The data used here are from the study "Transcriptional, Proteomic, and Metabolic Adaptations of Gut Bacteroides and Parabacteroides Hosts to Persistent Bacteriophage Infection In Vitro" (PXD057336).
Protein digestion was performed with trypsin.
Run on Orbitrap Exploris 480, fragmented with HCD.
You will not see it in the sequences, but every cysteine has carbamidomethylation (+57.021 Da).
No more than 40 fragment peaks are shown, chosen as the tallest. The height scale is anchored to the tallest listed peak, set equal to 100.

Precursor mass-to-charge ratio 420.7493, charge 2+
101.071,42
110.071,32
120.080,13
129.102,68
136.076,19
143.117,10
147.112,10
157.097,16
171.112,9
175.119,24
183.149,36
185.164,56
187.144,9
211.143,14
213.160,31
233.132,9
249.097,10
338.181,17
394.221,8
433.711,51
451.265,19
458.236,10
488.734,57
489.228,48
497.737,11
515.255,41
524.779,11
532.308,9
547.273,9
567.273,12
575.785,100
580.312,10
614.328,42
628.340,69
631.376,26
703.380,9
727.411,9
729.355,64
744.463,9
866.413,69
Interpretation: IVIGPEGR
Chance of being right: 0.99
Alternative assignments: nothing close
Elemental formula: C37H65N11O11
Theoretical neutral mass: 839.4865 Da
Precursor error: -2.9 ppm
Share of listed intensity explained: 21%
Bond coverage: 5 of 7
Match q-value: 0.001
Peak assignments:
  175.119 y(1)
  458.236 y(4)
  515.255 y(5)
  628.340 y(6)
  727.411 y(7)
  213.160 b(2)
  185.164 a(2)